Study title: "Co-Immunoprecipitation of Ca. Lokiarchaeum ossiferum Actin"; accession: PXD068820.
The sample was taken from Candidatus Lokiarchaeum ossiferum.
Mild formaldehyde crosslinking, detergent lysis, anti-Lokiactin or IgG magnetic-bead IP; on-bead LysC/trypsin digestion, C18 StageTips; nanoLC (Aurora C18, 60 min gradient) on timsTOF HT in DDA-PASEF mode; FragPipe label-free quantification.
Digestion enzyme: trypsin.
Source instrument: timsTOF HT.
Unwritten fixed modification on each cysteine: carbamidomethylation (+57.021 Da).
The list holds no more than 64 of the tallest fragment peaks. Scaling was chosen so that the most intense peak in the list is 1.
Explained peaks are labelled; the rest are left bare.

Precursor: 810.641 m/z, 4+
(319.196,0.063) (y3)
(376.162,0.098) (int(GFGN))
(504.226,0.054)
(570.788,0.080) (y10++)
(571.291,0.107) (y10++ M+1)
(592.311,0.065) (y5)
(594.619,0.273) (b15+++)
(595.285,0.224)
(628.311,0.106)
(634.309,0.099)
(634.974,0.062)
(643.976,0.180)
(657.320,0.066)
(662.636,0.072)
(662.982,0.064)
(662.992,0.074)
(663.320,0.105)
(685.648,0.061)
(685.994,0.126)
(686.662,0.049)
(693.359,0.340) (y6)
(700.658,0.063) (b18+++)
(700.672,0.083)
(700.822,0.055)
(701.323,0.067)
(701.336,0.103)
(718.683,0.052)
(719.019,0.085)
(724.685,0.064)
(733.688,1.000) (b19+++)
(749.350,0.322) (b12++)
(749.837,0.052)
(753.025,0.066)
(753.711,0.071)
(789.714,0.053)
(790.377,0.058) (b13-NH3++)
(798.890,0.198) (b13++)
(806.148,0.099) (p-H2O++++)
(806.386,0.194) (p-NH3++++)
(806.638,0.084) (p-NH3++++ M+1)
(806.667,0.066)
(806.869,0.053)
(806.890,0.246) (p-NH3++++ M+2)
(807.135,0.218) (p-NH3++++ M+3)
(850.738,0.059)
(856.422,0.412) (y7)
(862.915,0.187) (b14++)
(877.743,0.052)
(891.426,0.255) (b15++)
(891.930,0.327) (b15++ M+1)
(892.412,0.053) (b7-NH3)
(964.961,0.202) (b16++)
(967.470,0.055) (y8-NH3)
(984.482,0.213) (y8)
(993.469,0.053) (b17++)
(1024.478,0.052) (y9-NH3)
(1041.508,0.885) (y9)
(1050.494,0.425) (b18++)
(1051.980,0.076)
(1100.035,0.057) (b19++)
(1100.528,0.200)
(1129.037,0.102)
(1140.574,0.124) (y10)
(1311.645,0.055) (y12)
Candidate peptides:
* RHNM(+15.99)KPEECTVVVQGFGNVGQYTCLTAK | very likely
Modifications: oxidation on M4 | Elemental formula: C137H219N41O44S3 | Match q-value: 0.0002 | Protein match: Glutamate dehydrogenase (NEF87_004432, A0ABY6HZ48) | Organism: Candidatus Lokiarchaeum | Neutral mass: 3238.535 Da